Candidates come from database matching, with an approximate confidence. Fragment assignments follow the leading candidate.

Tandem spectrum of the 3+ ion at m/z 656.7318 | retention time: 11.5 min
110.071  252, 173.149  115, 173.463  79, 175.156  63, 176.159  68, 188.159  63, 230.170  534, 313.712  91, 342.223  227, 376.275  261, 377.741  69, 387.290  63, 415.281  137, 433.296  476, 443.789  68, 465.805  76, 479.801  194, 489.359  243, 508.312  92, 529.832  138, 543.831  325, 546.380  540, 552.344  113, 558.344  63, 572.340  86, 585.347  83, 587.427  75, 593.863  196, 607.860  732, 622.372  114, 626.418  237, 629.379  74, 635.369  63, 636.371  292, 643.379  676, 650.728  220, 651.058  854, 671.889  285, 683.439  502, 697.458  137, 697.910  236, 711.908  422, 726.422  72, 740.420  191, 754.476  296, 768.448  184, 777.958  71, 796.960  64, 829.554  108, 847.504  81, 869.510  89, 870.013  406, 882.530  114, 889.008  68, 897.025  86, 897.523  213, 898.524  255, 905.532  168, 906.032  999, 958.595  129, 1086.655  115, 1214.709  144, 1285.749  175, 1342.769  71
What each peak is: [(110.07, "imm H"), (230.17, "intact tag"), (342.22, "y(3)²⁺"), (376.28, "y(1)"), (377.74, "y(4)²⁺"), (415.28, "b(3)²⁺"), (479.80, "b(4)²⁺"), (489.36, "y(2)"), (543.83, "b(5)²⁺"), (587.43, "b(1)"), (607.86, "b(6)²⁺"), (643.38, "b(7)²⁺"), (650.73, "p-H2O³⁺"), (651.06, "p-NH3³⁺"), (683.44, "y(3)"), (740.42, "b(8)²⁺"), (754.48, "y(4)"), (796.96, "b(9)²⁺"), (829.55, "b(3)"), (882.53, "y(5)"), (958.60, "b(4)"), (1086.66, "b(5)"), (1214.71, "b(6)"), (1285.75, "b(7)")]
Candidate sequences:
1. (+229.16)-K(+229.16)LEEQQAH(+57.02)LK(+229.16) (confidence 0.70)

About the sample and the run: The sample was prepared from Thermochaetoides thermophila. Recorded for this sample: strain: CGMCC 3.17990; material: mycelium; medium: CCM medium; time: 3 days growth; temperature: 30, 50 and 55 °C mixed in one TMT set; fraction: 3. Proteolytic enzyme: trypsin. Run on Q Exactive Plus, fragmented with HCD.